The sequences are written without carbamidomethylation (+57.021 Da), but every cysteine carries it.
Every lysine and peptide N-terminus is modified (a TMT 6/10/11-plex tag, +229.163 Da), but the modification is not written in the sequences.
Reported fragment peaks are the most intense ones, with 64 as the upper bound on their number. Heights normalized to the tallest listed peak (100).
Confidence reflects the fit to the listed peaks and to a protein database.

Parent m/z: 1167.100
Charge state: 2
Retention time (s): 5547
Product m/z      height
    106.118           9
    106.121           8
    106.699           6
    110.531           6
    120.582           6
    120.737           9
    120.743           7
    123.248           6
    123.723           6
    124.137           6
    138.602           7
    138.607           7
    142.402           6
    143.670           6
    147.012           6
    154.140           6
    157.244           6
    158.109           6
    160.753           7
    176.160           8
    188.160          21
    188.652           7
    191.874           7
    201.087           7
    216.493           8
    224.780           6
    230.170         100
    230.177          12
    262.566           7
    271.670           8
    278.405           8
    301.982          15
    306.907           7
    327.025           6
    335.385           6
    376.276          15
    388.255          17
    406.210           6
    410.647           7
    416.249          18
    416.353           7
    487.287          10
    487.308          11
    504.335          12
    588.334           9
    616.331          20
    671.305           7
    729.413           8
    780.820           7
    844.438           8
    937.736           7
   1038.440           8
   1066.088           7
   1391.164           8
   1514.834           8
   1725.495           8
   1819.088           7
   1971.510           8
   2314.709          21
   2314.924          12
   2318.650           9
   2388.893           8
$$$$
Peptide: WAEIDEDVIEDLGDQK
Confidence: 90%
Mods: only the fixed ones; Molecular formula: C97[13C]8H163N21[15N]2O36; Calculated mass: 2332.1840 Da; Bond coverage: 7 of 15; Taxon: Drosophila melanogaster; Order taken from the database: E6-D14
Ion assignments:
ion	m/z
cleaved tag	230.170
y1	376.276
a1	388.255
b1	416.249
b2	487.287
y2-NH3	487.308
y2	504.335
a3	588.334
b3	616.331
b4	729.413
b5	844.438

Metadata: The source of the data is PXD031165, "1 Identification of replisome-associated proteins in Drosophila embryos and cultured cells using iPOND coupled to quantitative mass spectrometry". Organism of origin: Drosophila melanogaster. Peptides were generated by digestion with trypsin. Fragment ions were generated by HCD.